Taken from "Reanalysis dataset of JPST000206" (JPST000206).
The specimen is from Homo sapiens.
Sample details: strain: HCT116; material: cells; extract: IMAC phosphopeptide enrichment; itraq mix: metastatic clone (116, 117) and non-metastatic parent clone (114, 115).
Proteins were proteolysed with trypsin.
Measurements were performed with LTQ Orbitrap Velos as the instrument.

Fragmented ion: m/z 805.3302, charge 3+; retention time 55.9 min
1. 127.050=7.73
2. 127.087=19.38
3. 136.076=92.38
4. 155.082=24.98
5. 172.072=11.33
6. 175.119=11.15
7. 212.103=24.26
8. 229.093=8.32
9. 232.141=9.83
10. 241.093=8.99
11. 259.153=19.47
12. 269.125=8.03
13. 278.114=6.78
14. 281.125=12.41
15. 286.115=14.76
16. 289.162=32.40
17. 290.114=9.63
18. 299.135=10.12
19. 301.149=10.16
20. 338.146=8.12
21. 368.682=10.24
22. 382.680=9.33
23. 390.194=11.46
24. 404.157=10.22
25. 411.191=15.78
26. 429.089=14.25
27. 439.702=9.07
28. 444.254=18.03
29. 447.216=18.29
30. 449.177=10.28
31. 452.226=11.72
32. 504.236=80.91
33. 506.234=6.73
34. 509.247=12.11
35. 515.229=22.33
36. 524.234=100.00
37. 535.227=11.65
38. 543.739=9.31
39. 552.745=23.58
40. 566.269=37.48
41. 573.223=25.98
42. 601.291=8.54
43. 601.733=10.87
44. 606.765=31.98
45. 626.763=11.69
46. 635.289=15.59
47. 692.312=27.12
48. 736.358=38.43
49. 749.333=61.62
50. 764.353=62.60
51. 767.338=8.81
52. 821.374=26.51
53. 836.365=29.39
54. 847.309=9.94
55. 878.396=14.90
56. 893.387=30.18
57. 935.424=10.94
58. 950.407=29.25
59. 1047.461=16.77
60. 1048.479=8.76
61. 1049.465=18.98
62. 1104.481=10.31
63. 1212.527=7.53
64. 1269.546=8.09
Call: (+144.10)-NMGGPYGGGNYGPGGSGGS(+79.97)GGYGGR
Conf.: secure
Could also be: none
Modifications: an iTRAQ 4-plex tag on the N-terminus and phosphorylation on S19; Calculated mass: 2412.9665 Da; Bonds covered: 19 of 24; Measured neutral mass: 2412.969 Da; Order taken from the database: P13-S16, G17-S19
Peaks accounted for:
127.087 → internal-GP-CO
136.076 → Y immonium
155.082 → internal-GP
172.072 → internal-GN
175.119 → y(1)
212.103 → internal-GGP
229.093 → internal-GGN
232.141 → y(2)
259.153 → b(1)
269.125 → internal-GPGG
278.114 → internal-NY
286.115 → internal-GGGN
289.162 → y(3)
299.135 → internal-PGGS
390.194 → b(2)
447.216 → b(3)
452.226 → y(4)
504.236 → b(4)
509.247 → y(5)
524.234 → y(13)-H3PO4^2+
552.745 → y(14)-H3PO4^2+
566.269 → y(6)
573.223 → y(13)^2+
601.291 → b(5)
601.733 → y(14)^2+
635.289 → y(7)-H3PO4
692.312 → y(8)-H3PO4
736.358 → a(6)
749.333 → y(9)-H3PO4
764.353 → b(6)
821.374 → b(7)
836.365 → y(10)-H3PO4
847.309 → y(9)
878.396 → b(8)
893.387 → y(11)-H3PO4
935.424 → b(9)
950.407 → y(12)-H3PO4
1047.461 → y(13)-H3PO4
1048.479 → y(13)-H3PO4 13C
1049.465 → b(10)
1104.481 → y(14)-H3PO4
1212.527 → b(11)
1269.546 → b(12)